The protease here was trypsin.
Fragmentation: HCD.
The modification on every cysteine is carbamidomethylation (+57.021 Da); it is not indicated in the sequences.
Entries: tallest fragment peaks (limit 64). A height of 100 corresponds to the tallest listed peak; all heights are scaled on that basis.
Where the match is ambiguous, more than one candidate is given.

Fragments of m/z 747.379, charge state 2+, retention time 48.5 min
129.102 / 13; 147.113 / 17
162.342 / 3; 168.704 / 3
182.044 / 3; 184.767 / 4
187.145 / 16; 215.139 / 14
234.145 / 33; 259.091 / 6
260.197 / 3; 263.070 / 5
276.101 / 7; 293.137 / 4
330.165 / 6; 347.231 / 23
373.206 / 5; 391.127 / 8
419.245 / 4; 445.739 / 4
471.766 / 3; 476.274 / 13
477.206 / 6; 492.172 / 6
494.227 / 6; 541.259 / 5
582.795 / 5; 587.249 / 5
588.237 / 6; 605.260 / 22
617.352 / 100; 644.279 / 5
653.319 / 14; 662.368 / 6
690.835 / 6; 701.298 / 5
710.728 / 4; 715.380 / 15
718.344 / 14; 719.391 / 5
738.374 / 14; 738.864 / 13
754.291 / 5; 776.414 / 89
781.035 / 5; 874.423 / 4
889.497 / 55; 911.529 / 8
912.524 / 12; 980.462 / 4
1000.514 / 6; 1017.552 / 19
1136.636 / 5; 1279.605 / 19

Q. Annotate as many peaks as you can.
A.
y1+	147.113
y2+	234.145
y3+	347.231
y4+	476.274
y6+	662.368
y7+	719.391
y8+	776.414
y9+	889.497
y10+	1017.552
y11++	582.795
y12+	1279.605
y13++	690.835
b2+	215.139
b3+	330.165
b4+	477.206
b5+	605.260
b6+	718.344
y1-H2O+	129.102
y10-NH3+	1000.514
b5-CH4SO+	541.259
b5-H2O+	587.249
b5-NH3+	588.237
a2+	187.145
parent-CH4SO++	715.380
parent-H2O++	738.374
parent-NH3++	738.864
internal DM(ox)	263.070
internal M(ox)Q	276.101
internal DM(ox)Q	391.127
internal TDM(ox)Q	492.172

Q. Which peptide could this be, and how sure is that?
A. ITDM(ox)QLGGSVEISK
Conf.: 0.99
Lower-ranked matches: none found

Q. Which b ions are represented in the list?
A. b2, b3, b4, b5 and b6.

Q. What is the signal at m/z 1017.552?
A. The ion at m/z 1017.552 is y10+, corresponding to the last 10 residues (QLGGSVEISK), charge 1+.

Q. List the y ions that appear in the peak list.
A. y1, y2, y3, y4, y6, y7, y8, y9, y10, y11, y12 and y13.

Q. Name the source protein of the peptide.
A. Transcriptional repressor NF-X1 (NFX1, Q12986), residues 920 to 933.